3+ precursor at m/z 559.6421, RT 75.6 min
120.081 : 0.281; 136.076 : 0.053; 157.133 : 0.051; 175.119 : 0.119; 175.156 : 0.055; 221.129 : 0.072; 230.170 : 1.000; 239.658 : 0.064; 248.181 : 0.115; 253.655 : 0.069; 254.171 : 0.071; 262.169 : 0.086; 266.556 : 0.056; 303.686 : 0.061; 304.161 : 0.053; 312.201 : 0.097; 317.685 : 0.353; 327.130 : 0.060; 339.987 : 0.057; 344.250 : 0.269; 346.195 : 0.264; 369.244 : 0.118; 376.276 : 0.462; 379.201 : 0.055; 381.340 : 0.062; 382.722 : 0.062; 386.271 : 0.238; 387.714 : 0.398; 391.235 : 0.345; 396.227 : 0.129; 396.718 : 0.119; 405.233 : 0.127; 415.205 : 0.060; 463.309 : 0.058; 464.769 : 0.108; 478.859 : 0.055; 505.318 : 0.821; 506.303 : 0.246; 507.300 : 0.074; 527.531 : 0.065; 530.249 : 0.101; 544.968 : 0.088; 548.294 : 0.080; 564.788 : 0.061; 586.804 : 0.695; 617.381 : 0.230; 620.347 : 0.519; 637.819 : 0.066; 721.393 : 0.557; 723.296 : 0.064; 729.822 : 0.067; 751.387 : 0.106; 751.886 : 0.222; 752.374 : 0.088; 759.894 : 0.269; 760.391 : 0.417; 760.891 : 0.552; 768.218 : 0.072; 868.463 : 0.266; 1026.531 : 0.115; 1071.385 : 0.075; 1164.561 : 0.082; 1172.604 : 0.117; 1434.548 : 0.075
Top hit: (tmt)-RHQGTFTDEK(tmt) [99%]
PTMs: a TMT 6/10/11-plex tag on the N-terminus and a TMT 6/10/11-plex tag on K10
Calculated monoisotopic mass: 1675.9048 Da
Precursor error: -0.2 ppm
Bond coverage: 8 of 9
Protein match: SWI/SNF complex subunit SMARCC1 (SMARCC1, Q92922)
Position in protein: 190-199
Organism: Homo sapiens
Measured neutral mass: 1675.904 Da
Fragment ions:
immonium F 120.081
tag ion 230.170
b2-NH3++ 253.655
b2++ 262.169
b3-NH3++ 317.685
b4-NH3++ 346.195
y1 376.276
b1 386.271
b5-H2O++ 396.227
b5-NH3++ 396.718
b5++ 405.233
y2 505.318
b2-NH3 506.303
b8++ 586.804
y3 620.347
y9-NH3++ 637.819
y4 721.393
y5 868.463
y7 1026.531
b8 1172.604

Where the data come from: Sample source (organism): Homo sapiens. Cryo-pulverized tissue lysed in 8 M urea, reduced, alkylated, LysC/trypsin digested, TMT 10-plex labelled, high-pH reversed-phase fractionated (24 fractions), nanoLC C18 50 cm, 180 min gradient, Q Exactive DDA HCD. The sample: material: lung tissue; clinical group: never-smoker lung adenocarcinoma without EGFR or ALK alteration; extract: tryptic peptides, high-pH reversed-phase fraction, global proteome; fraction: 8. For digestion, trypsin was used. Mass spectrometer: Q Exactive. Fragmentation method: HCD.